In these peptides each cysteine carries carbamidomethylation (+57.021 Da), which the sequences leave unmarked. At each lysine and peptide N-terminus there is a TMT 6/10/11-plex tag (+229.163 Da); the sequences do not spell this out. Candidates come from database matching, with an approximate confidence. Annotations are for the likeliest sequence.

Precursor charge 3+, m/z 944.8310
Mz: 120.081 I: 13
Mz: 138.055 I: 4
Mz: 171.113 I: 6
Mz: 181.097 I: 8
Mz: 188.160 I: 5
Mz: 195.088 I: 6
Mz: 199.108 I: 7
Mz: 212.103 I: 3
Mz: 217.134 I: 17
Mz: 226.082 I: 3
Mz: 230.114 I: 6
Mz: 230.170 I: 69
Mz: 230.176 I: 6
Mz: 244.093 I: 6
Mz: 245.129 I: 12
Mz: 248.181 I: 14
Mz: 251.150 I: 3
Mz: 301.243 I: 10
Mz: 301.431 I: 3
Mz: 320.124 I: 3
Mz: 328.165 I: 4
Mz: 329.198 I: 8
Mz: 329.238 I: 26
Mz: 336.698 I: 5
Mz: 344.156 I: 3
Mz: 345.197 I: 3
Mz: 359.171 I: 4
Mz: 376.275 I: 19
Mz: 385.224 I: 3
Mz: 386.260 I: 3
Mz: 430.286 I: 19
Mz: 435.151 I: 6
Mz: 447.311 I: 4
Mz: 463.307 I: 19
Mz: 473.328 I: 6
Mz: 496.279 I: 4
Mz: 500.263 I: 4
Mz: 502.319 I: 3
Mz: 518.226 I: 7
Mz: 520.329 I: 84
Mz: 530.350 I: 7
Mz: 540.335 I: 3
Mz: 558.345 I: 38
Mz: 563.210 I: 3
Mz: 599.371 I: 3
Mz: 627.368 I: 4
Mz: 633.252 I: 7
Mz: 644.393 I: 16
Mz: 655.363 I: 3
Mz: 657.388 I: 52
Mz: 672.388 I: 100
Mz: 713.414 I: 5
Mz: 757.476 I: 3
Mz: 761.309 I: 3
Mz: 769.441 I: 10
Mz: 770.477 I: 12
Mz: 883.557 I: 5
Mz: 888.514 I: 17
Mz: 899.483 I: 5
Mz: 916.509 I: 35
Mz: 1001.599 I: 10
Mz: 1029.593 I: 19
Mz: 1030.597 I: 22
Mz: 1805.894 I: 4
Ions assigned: [(376.275, "y(1)+"), (463.307, "y(2)+"), (520.329, "y(3)+"), (657.388, "y(4)+"), (329.198, "y(4)++"), (770.477, "y(5)+"), (883.557, "y(6)+"), (329.238, "b(1)+"), (430.286, "b(2)+"), (558.345, "b(3)+"), (672.388, "b(4)+"), (769.441, "b(5)+"), (916.509, "b(6)+"), (1029.593, "b(7)+"), (502.319, "y(3)-H2O+"), (540.335, "b(3)-H2O+"), (655.363, "b(4)-NH3+"), (899.483, "b(6)-NH3+"), (301.243, "a(1)+"), (530.350, "a(3)+"), (644.393, "a(4)+"), (888.514, "a(6)+"), (1001.599, "a(7)+"), (171.113, "PT-CO internal"), (181.097, "PT-H2O internal"), (195.088, "HG internal"), (199.108, "PT internal"), (212.103, "NP internal"), (217.134, "PF-CO internal"), (230.114, "TQ internal"), (244.093, "DQ internal"), (245.129, "PF internal"), (251.150, "LH internal"), (320.124, "FGD internal"), (344.156, "TQN internal"), (359.171, "NPF internal"), (435.151, "FGDD internal"), (518.226, "PTFGD internal"), (633.252, "PTFGDD internal"), (120.081, "imm(F)"), (230.170, "tag ion"), (1030.597, "b(7)+ isotope")]
Likeliest peptide: VTQNPFIPTFGDDQCLLHGSK
Probability: 99%
Competing matches: none found
Theoretical neutral mass: 2831.4682 Da
Mass error: +1.0 ppm
Explained intensity: 88%
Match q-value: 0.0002
Species: Mus musculus
Precursor neutral mass: 2831.471 Da

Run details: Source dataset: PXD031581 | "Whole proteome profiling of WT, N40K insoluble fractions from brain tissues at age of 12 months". Origin (species): Mus musculus. Experimental condition: run type: fraction series; material: hippocampus; time: 12 months of age; extract: RIPA-insoluble fraction (8 M urea, 2% SDS); tmt mix: wild type and N40K transgenic; fraction: 30. The peptides result from digestion with trypsin. Note that the data were acquired on Q Exactive HF with HCD fragmentation.